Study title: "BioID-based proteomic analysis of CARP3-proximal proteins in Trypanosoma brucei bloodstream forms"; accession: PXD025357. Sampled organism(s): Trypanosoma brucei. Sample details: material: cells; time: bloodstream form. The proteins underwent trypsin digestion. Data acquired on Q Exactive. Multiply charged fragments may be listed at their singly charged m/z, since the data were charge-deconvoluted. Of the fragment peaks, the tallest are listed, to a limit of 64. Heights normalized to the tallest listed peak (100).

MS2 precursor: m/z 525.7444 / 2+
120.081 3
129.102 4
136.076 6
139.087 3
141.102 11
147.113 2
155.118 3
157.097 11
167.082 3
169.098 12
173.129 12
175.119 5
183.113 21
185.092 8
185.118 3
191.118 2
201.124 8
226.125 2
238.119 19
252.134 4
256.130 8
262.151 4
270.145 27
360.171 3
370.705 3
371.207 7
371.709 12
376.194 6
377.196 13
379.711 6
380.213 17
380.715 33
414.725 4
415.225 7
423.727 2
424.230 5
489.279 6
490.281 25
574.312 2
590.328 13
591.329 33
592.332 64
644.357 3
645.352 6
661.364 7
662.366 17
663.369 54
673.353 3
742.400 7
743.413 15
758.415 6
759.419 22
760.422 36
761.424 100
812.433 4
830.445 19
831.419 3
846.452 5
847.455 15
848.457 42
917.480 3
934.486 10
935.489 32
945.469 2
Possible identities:
  YNMHFNPK, 0.60
Peak labels: {"120.081": "Imm-F", "129.102": "y1-H2O", "136.076": "Imm-Y", "147.113": "y1"}